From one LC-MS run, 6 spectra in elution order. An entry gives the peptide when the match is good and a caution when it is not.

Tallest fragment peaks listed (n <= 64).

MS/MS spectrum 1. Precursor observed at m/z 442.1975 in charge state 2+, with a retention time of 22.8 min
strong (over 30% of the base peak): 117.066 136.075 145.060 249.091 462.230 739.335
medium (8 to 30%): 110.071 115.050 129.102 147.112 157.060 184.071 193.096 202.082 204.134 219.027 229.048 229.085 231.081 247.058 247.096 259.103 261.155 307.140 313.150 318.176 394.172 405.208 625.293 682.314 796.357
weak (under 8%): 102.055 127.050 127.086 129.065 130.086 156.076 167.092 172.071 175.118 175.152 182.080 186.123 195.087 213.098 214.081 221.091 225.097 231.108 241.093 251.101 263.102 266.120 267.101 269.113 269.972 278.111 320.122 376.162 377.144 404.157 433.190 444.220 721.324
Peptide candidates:
1. SGGGYGSGGGK, 99%
Precursor mass error: -3.1 ppm | Termini: one end was not made by the enzyme
Labelled peaks: int(GG) 115.050, a2+ 117.066, b2-H2O+ 127.050, y1-H2O+ 129.102, y1-NH3+ 130.086, imm Y 136.075, b2+ 145.060, y1+ 147.112, int(GGG) 172.071, b3-H2O+ 184.071, y2-H2O+ 186.123, int(GY-CO) 193.096, b3+ 202.082, y2+ 204.134, int(GY) 221.091, a4+ 231.108, b4-H2O+ 241.093, b4+ 259.103, y3+ 261.155, int(GGY) 278.111, y7++ 313.150, y4+ 318.176, b5-H2O+ 404.157, y5+ 405.208, parent-H2O++ 433.190, y6-H2O+ 444.220, y6+ 462.230, y7+ 625.293, y8+ 682.314, y9-H2O+ 721.324, y9+ 739.335, y10+ 796.357

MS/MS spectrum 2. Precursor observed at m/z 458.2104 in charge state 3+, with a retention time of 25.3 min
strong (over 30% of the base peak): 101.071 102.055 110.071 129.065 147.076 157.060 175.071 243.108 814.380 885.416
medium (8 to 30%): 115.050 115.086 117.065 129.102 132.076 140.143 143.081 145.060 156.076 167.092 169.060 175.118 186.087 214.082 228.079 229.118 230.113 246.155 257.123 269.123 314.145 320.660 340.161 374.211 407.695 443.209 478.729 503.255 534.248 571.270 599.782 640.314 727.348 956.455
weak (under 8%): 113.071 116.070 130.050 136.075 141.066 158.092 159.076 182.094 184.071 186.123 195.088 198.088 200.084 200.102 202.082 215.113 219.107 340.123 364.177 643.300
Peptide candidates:
1. SSGGQAASSHEQAR, 99%
Precursor mass error: -2.4 ppm | Termini: one end was not made by the enzyme
Labelled peaks: imm Q 101.071, imm E 102.055, imm H 110.071, int(GG) 115.050, int(AA-CO) 115.086, int(SG-CO) 117.065, int(AS-H2O) 141.066, int(AA) 143.081, int(SG) 145.060, a2+ 147.076, b2-H2O+ 157.060, y1-NH3+ 158.092, int(AS) 159.076, b2+ 175.071, y1+ 175.118, int(SGG-H2O) 184.071, int(GQ) 186.087, int(QA) 200.102, int(SGG) 202.082, b3-H2O+ 214.082, int(AAS) 230.113, int(GGQ) 243.108, y2+ 246.155, int(GQA) 257.123, int(GGQA) 314.145, y5++ 320.660, y6++ 364.177, y3+ 374.211, y7++ 407.695, y8++ 443.209, y9++ 478.729, y4+ 503.255, y10-NH3++ 534.248, y11++ 571.270, y12++ 599.782, y5+ 640.314, y13++ 643.300, y6+ 727.348, y7+ 814.380, y8+ 885.416, y9+ 956.455

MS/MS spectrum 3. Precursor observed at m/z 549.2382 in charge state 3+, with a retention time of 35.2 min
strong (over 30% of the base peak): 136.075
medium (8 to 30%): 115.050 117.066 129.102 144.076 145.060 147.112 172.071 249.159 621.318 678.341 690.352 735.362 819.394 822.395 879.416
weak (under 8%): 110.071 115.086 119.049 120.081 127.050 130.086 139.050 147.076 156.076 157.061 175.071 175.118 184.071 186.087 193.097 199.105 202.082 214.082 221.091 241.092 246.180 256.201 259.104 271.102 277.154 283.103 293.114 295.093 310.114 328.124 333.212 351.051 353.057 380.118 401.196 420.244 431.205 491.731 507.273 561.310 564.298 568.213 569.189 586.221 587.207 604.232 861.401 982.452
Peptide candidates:
1. [Carbamidomethyl]-GGSSSGGGYGSGGGGSSSVK, 80%
Labelled peaks: b1+ 115.050, int(GS-CO) 117.066, int(GS-H2O) 127.050, y1-H2O+ 129.102, y1-NH3+ 130.086, imm Y 136.075, a2+ 144.076, int(GS) 145.060, int(SS-CO) 147.076, y1+ 147.112, int(SS-H2O) 157.061, b2+ 172.071, int(SS) 175.071, int(SGG-H2O) 184.071, int(GY-CO) 193.097, int(SGG) 202.082, int(GY) 221.091, b3-H2O+ 241.092, y2+ 246.180, b3+ 259.104, b4-H2O+ 328.124, y3+ 333.212, y4+ 420.244, y11-H2O++ 431.205, y5+ 507.273, y6+ 564.298, b8-H2O+ 586.221, b8+ 604.232, y7+ 621.318, y8+ 678.341, y9+ 735.362, y10+ 822.395, y11-H2O+ 861.401, y11+ 879.416

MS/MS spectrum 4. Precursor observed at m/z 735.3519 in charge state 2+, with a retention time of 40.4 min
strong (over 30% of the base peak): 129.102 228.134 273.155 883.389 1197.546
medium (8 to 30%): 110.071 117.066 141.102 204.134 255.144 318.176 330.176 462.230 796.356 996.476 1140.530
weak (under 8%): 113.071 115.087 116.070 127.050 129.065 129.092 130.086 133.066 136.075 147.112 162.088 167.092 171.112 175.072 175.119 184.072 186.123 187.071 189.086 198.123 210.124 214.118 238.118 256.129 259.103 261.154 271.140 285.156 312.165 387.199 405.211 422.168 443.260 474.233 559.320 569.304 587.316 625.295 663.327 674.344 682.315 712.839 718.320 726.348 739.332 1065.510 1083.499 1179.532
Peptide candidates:
1. GSKGGSISGGGYGSGGGK, 99%
Precursor mass error: -0.9 ppm | Termini: one end was not made by the enzyme
Labelled peaks: a2+ 117.066, b2-H2O+ 127.050, y1-H2O+ 129.102, y1-NH3+ 130.086, imm Y 136.075, y1+ 147.112, y2-H2O+ 186.123, y2+ 204.134, b3-H2O+ 255.144, b3-NH3+ 256.129, int(SGGG) 259.103, y3+ 261.154, b3+ 273.155, b4-H2O+ 312.165, y4+ 318.176, b4+ 330.176, b5+ 387.199, y5+ 405.211, y6+ 462.230, b6+ 474.233, a7+ 559.320, b7-H2O+ 569.304, b7+ 587.316, y7+ 625.295, y16++ 663.327, b8+ 674.344, y8+ 682.315, parent-H2O++ 726.348, y9+ 739.332, y10+ 796.356, y11+ 883.389, y12+ 996.476, b13+ 1065.510, y13+ 1083.499, y14+ 1140.530, y15-H2O+ 1179.532, y15+ 1197.546

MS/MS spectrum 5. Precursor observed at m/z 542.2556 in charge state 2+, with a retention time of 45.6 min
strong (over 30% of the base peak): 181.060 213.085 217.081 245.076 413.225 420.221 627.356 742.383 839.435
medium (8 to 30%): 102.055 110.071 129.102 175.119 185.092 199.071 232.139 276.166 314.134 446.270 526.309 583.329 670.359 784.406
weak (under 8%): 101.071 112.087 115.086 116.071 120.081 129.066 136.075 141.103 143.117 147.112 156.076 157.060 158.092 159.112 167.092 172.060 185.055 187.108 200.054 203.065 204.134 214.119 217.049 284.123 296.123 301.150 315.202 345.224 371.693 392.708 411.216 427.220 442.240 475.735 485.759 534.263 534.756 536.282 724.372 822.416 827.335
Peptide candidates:
1. DEPDTLHTR, 99%
Precursor mass error: -2.4 ppm | Termini: one end was not made by the enzyme
Labelled peaks: imm E 102.055, imm H 110.071, imm R-NH3 112.087, y1-NH3+ 158.092, y1+ 175.119, int(PD-CO) 185.092, int(PD) 213.085, a2+ 217.081, b2+ 245.076, y2+ 276.166, a3+ 314.134, y6++ 371.693, y7-H2O++ 411.216, y3+ 413.225, y7++ 420.221, int(PDTL) 427.220, y8-H2O++ 475.735, y4+ 526.309, y5+ 627.356, y6-H2O+ 724.372, y6+ 742.383, y7-NH3+ 822.416, y7+ 839.435

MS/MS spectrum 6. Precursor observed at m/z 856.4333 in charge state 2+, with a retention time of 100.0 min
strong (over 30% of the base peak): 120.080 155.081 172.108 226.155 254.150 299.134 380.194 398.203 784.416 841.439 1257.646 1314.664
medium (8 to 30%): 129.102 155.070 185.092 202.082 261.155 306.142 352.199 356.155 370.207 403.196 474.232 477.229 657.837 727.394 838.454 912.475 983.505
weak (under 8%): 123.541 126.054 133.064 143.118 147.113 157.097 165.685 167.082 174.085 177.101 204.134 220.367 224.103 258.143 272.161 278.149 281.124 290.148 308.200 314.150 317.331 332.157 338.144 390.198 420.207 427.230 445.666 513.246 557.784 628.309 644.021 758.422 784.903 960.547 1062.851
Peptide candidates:
1. GSPGVPSFAAGPPISE[Carbamidomethyl]GK, 65%
Labelled peaks: imm F 120.080, y1-H2O+ 129.102, y1+ 147.113, int(PG) 155.081, int(GV) 157.097, int(SP-H2O) 167.082, int(SP) 185.092, y2+ 204.134, b3-H2O+ 224.103, int(PGV) 254.150, b4-H2O+ 281.124, int(FAA) 290.148, b4+ 299.134, int(SFA) 306.142, int(PSF-H2O) 314.150, int(PSF) 332.157, a5+ 370.207, b5-H2O+ 380.194, y3+ 390.198, b5+ 398.203, int(PSFA) 403.196, int(PSFAA) 474.232, y4+ 477.229, y13++ 657.837, y7+ 784.416, y8+ 841.439, y9+ 912.475, y10+ 983.505, y13+ 1314.664

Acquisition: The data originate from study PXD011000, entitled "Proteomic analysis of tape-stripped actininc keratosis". Species sampled: Homo sapiens. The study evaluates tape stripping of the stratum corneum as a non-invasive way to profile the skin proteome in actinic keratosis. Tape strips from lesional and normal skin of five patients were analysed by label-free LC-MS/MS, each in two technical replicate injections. Tape-stripped stratum corneum; RapiGest extraction with sonication and heating, TCEP reduction, iodoacetamide alkylation, trypsin digestion, Oasis HLB desalting; label-free LC-MS/MS on Q Exactive. Conditions of this sample: material: tape-stripped skin stratum corneum; clinical group: normal skin. Digestion enzyme: trypsin. Acquisition: HCD on Q Exactive.